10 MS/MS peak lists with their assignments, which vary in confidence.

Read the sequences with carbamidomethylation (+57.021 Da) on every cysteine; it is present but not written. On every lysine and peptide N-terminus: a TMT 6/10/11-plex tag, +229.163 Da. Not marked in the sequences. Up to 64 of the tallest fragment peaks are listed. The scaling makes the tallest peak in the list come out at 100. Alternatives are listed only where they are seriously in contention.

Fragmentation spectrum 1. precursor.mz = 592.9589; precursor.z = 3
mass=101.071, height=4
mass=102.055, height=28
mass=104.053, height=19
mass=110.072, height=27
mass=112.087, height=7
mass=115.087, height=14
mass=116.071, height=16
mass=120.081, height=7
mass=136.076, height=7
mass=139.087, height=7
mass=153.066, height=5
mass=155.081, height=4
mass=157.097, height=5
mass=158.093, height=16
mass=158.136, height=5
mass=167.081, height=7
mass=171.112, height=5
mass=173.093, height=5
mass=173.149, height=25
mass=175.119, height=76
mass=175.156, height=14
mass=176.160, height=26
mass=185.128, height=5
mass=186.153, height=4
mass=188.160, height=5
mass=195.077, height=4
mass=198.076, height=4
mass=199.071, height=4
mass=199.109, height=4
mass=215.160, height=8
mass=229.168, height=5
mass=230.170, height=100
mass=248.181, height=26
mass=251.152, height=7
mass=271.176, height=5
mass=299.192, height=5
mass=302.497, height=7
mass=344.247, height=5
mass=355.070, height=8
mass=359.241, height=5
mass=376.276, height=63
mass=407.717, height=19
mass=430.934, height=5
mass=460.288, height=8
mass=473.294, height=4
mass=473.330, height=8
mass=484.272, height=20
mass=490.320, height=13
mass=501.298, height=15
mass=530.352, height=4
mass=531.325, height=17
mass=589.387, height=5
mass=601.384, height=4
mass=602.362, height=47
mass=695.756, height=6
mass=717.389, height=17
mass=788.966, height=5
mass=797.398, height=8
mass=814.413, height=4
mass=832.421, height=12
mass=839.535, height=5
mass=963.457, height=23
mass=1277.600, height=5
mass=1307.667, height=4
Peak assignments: y1 +R = 175.119 | y3 +AL = 359.241 | y4 +T = 460.288 | y5 +A = 531.325 | y6 +A = 602.362 | y7 +D = 717.389 | y8 +D = 832.421 | y9 +M = 963.457 | b2 +RD = 501.298 | b2++ = 251.152 | b5++ +PTD = 407.717 | y1-NH3 = 158.093 | y2-NH3 = 271.176 | b2-NH3 = 484.272 | b5-NH3 = 797.398 | imm(M) = 104.053 | imm(R-NH3) = 112.087 | tag ion = 230.170
Candidate: RDPTDMDDAATALR (90%)
Modifications: only the fixed ones
Chemical formula: C69[13C]4H122N21[15N]O27S
Theoretical neutral mass: 1775.8675 Da
Share of listed intensity explained: 49%

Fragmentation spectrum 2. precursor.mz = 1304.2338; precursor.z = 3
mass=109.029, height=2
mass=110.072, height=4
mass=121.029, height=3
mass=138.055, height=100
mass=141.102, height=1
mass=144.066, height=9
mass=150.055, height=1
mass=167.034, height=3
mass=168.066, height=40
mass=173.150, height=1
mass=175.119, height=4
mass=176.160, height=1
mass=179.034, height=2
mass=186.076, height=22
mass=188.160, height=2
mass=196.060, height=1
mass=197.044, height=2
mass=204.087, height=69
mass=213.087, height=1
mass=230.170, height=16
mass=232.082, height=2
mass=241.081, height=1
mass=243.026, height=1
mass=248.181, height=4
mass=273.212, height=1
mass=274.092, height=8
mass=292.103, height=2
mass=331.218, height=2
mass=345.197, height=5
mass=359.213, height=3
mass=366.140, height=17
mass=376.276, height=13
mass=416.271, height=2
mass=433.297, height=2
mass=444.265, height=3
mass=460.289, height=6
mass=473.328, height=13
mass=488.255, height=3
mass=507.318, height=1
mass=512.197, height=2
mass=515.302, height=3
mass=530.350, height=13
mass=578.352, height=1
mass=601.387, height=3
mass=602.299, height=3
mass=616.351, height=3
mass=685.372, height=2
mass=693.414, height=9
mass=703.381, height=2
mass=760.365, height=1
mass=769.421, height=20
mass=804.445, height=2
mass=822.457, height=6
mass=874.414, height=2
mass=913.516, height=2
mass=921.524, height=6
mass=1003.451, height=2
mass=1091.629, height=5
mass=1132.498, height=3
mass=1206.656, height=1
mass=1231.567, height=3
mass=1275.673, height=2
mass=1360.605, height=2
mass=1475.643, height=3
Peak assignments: y1 +K = 376.276 | y2 +P = 473.328 | y3 +G = 530.350 | y4 +Y = 693.414 | y5 +E = 822.457 | y6 +V = 921.524 | y8 +GI = 1091.629 | y9 +D = 1206.656 | b1 +E = 359.213 | b2 +E = 488.255 | b3 +N = 602.299 | b5 +TG = 760.365 | b6 +N = 874.414 | b7 +E = 1003.451 | b8 +E = 1132.498 | b9 +V = 1231.567 | b10 +E = 1360.605 | b11 +D = 1475.643 | y5-H2O = 804.445 | y10-H3PO4 = 1275.673 | a1 = 331.218 | imm(H) = 110.072 | tag ion = 230.170
Candidate: EENTGNEEVEDGTEETLS(ph)QHS(ph)DGIVEYGPK (40%); EENTGNEEVEDGT(ph)EETLSQHS(ph)DGIVEYGPK (20%); EENTGNEEVEDGTEET(ph)LSQHS(ph)DGIVEYGPK (20%); EENTGNEEVEDGT(ph)EETLS(ph)QHSDGIVEYGPK (5%)
Too few site-determining ions to place the modification firmly.

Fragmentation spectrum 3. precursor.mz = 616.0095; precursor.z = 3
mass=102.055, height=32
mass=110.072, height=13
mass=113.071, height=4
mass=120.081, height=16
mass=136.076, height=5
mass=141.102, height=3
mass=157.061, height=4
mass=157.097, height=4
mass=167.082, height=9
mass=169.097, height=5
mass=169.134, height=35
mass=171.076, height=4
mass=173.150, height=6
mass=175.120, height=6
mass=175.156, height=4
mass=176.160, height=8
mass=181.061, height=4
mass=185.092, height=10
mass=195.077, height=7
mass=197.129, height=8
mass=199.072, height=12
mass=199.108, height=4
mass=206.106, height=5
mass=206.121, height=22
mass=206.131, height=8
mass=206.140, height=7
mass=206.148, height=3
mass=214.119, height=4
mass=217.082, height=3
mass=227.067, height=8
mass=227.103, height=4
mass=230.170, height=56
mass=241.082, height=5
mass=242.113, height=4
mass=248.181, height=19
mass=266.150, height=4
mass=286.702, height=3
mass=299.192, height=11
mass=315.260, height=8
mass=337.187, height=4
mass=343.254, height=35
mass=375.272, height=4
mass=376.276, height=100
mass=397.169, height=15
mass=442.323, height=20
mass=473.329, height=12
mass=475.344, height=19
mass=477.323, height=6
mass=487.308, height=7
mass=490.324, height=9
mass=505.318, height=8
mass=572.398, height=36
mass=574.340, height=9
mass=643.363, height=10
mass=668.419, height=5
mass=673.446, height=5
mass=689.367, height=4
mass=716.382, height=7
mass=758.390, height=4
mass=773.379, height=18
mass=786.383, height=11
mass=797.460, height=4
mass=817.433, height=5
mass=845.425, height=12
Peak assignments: none made
Candidate: no peptide assigned

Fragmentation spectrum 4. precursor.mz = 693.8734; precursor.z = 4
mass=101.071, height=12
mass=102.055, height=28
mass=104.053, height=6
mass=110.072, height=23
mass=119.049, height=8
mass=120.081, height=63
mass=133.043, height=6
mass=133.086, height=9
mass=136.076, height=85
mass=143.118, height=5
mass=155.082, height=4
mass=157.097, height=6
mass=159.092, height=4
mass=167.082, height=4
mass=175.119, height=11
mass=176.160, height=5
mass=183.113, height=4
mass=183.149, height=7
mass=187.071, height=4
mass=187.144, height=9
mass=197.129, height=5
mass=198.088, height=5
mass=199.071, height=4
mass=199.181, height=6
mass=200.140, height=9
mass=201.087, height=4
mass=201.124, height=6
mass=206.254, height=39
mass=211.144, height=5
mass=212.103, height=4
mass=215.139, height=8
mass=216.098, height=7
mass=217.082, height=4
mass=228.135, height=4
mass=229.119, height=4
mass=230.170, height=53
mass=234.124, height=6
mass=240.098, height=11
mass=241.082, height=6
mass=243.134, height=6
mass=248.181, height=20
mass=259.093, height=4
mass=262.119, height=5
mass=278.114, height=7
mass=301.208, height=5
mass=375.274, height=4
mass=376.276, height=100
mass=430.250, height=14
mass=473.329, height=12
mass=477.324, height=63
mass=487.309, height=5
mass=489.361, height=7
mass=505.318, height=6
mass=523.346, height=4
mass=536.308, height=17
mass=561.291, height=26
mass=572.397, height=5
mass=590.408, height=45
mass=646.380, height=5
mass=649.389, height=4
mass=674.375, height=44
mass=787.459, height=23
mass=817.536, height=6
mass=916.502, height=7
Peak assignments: y1 +K = 376.276 | y2 +T = 477.324 | y3 +L = 590.408 | y5 +NI = 817.536 | b1 +A = 301.208 | b2 +E = 430.250 | b3 +M = 561.291 | b4 +I = 674.375 | b5 +I = 787.459 | b6 +E = 916.502 | y3-H2O = 572.397 | a4 = 646.380 | internal-GV = 157.097 | internal-LT-CO = 187.144 | internal-LT-H2O = 197.129 | internal-NT-H2O = 198.088 | internal-TD-H2O = 199.071 | internal-NI-CO = 200.140 | internal-LT = 215.139 | internal-NT = 216.098 | internal-TD = 217.082 | internal-NI = 228.135 | internal-NF-CO = 234.124 | internal-IE = 243.134 | internal-NF = 262.119 | internal-YN = 278.114 | imm(Q) = 101.071 | imm(E) = 102.055 | imm(M) = 104.053 | imm(F) = 120.081 | imm(Y) = 136.076 | tag ion = 230.170
Candidate: AEMIIEQNTDGVNFYNILTK picked at isotope +1 (98%)
Modifications: only the fixed ones
Chemical formula: C118[13C]8H201N27[15N]2O38S
Theoretical neutral mass: 2770.4617 Da
Share of listed intensity explained: 72%

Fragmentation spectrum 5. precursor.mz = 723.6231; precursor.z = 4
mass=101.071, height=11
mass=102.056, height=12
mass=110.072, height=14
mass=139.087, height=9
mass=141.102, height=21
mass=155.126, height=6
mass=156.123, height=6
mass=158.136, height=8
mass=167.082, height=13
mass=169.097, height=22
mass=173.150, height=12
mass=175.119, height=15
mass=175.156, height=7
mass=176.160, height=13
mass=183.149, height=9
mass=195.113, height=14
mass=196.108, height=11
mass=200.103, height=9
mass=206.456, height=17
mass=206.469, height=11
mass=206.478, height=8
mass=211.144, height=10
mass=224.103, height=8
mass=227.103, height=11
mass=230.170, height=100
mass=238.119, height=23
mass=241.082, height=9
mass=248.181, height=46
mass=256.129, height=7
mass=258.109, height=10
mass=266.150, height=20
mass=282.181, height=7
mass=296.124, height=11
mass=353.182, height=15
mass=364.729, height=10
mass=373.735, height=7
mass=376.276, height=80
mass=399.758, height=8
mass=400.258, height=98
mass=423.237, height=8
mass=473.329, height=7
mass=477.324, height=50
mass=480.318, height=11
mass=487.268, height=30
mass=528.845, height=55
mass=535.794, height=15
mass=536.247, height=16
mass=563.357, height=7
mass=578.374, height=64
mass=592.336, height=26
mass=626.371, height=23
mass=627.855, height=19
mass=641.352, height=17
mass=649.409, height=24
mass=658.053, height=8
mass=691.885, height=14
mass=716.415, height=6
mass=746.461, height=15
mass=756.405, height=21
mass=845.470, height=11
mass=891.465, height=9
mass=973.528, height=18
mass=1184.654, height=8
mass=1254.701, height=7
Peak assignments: none made
Candidate: unknown

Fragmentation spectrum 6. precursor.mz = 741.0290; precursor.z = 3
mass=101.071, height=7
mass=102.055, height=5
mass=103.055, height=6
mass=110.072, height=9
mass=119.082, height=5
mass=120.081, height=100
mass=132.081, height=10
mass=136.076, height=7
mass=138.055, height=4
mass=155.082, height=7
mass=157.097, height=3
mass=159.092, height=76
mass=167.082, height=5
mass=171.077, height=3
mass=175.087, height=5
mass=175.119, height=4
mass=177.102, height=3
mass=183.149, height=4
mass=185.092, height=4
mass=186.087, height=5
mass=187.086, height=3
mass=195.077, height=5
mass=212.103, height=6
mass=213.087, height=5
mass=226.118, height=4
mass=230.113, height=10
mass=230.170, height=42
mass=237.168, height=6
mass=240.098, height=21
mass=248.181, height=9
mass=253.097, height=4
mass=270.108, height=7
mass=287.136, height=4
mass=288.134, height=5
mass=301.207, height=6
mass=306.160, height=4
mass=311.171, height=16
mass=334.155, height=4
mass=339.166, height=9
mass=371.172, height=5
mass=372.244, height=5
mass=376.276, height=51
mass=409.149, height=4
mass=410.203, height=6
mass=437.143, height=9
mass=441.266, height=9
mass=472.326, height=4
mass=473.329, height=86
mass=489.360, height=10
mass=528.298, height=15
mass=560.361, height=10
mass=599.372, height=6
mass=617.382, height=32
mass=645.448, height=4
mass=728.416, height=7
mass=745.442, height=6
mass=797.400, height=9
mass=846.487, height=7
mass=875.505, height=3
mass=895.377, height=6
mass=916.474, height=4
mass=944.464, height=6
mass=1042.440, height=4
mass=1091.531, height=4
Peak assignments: y1 +K = 376.276 | y2 +P = 473.329 | y2++ = 237.168 | y3 +S = 560.361 | y4 +G = 617.382 | y5 +Q = 745.442 | y6 +T = 846.487 | b1 +A = 301.207 | b2 +A = 372.244 | b7 = 895.377 | b8 +F = 1042.440 | y4-H2O = 599.372 | y5-NH3 = 728.416 | b3-H2O = 441.266 | b4-H3PO4 = 528.298 | b7-H3PO4 = 797.400 | b8-H3PO4 = 944.464 | b9-H3PO4 = 1091.531 | internal-SP-CO = 157.097 | internal-SP-H2O = 167.082 | internal-SP = 185.092 | internal-QG = 186.087 | internal-TQ-H2O = 212.103 | internal-PD = 213.087 | internal-TQ = 230.113 | internal-PDG = 270.108 | internal-TQG = 287.136 | internal-WT = 288.134 | internal-FW-CO = 306.160 | internal-FW = 334.155 | imm(Q) = 101.071 | imm(F) = 120.081 | imm(W) = 159.092 | tag ion = 230.170
Candidate: AASS(ph)PDGFFWTQGSPK (60%); AAS(ph)SPDGFFWTQGSPK (35%)
Too few site-determining ions to place the modification firmly.

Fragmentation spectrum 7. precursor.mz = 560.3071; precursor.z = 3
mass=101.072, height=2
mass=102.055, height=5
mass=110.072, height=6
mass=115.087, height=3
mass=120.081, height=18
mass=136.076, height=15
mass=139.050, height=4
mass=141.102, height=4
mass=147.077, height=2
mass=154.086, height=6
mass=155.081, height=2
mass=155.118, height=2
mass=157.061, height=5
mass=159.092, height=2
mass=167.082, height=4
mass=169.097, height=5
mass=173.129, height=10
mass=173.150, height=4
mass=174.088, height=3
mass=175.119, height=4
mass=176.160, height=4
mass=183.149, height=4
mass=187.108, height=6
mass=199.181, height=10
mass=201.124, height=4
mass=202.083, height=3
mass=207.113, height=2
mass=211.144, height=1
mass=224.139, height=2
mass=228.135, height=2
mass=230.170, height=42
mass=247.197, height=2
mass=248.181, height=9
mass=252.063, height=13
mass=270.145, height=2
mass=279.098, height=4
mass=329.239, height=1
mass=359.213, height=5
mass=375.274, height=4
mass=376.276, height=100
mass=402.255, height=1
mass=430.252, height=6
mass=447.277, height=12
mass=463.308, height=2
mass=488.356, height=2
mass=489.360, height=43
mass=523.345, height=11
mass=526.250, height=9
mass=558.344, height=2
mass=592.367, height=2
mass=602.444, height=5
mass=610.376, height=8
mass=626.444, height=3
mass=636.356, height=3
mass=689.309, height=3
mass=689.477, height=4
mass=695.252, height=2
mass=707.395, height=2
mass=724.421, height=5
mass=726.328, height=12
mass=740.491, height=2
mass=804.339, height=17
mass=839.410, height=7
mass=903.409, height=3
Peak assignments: none made
Candidate: not identified

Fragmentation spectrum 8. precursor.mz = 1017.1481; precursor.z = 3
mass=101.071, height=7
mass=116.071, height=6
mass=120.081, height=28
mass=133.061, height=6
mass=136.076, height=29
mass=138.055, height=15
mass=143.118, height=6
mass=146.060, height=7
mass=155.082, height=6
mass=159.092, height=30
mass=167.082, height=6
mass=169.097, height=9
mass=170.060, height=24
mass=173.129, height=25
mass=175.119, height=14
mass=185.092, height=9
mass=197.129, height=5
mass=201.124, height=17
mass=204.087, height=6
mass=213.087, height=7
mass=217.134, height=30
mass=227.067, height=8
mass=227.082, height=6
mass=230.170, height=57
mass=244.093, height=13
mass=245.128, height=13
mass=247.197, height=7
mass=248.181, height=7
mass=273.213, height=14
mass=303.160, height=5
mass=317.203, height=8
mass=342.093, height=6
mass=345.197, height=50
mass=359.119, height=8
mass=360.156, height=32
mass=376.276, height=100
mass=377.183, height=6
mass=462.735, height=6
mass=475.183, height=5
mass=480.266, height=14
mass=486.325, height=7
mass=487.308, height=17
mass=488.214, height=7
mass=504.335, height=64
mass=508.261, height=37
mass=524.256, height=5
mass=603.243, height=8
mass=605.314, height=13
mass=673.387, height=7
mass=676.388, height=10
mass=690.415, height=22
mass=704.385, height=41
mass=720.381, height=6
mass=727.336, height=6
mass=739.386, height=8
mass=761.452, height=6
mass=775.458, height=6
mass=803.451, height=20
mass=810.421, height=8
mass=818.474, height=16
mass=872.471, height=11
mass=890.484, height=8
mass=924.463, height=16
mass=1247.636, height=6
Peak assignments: y1 +K = 376.276 | y2 +Q = 504.335 | y3 +W = 690.415 | y4 +A = 761.452 | y5 +G = 818.474 | b1 +D = 345.197 | b2 +Y = 508.261 | b3 +P = 605.314 | b4 +V = 704.385 | b5 +V = 803.451 | y2-H2O = 486.325 | y2-NH3 = 487.308 | y3-NH3 = 673.387 | b6-H3PO4 = 872.471 | a1 = 317.203 | a2 = 480.266 | a4 = 676.388 | a5 = 775.458 | internal-DP-CO = 185.092 | internal-PV = 197.129 | internal-DP = 213.087 | internal-PF-CO = 217.134 | internal-DQ = 244.093 | internal-PF = 245.128 | internal-DQD = 359.119 | internal-DPF = 360.156 | internal-DPFD = 475.183 | internal-PFDQ = 488.214 | internal-PFDQD = 603.243 | imm(Q) = 101.071 | imm(F) = 120.081 | imm(Y) = 136.076 | imm(W) = 159.092 | tag ion = 230.170
Candidate: DYPVVS(ph)IEDPFDQDDWGAWQK picked at isotope +1 (90%)
Modifications: phosphorylation on S6
Chemical formula: C131[13C]8H197N28[15N]2O45P
Theoretical neutral mass: 3047.3996 Da
Share of listed intensity explained: 73%

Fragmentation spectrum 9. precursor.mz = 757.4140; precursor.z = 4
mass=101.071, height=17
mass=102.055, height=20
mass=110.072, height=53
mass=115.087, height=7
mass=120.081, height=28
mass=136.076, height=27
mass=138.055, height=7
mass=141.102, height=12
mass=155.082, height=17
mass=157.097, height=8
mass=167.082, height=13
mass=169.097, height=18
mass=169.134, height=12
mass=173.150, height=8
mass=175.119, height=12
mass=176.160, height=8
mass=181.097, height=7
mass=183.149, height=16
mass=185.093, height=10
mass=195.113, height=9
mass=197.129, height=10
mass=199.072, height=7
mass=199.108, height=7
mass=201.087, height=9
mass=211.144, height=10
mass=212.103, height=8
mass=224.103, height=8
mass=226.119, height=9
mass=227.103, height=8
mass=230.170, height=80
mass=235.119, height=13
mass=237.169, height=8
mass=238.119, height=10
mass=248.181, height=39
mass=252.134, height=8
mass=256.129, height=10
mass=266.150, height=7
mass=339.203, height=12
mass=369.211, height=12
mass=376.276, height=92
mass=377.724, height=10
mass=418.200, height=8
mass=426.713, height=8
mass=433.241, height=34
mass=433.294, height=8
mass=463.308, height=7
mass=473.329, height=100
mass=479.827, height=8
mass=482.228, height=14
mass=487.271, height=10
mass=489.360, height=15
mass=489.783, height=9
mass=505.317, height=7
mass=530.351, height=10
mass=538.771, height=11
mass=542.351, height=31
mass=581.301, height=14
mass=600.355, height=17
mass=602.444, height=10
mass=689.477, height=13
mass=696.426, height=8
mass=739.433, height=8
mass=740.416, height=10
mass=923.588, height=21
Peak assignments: none made
Candidate: no peptide assigned

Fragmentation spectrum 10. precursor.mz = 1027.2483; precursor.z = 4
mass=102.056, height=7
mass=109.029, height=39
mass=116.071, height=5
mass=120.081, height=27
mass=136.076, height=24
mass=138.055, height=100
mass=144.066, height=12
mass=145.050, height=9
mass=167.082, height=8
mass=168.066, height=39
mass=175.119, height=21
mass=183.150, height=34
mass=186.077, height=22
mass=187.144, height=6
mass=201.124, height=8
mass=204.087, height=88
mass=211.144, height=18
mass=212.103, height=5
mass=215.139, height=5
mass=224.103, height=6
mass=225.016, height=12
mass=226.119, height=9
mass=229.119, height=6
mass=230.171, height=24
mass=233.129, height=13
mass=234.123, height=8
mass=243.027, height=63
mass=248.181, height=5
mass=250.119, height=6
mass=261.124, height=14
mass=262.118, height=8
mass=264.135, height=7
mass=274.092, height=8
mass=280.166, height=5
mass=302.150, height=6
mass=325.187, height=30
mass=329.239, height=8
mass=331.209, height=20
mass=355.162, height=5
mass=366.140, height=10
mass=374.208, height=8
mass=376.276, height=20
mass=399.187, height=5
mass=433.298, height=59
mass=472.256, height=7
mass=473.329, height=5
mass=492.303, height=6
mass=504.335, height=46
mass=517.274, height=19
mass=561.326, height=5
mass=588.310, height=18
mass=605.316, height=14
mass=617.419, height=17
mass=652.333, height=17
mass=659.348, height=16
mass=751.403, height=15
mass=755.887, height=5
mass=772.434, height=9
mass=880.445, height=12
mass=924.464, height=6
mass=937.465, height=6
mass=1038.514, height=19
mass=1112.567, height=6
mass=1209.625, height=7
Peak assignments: none made
Candidate: none found

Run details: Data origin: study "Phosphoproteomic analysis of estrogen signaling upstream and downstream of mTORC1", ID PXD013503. The material is from Homo sapiens. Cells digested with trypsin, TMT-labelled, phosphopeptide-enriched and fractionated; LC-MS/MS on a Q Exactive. Which instrument? Q Exactive.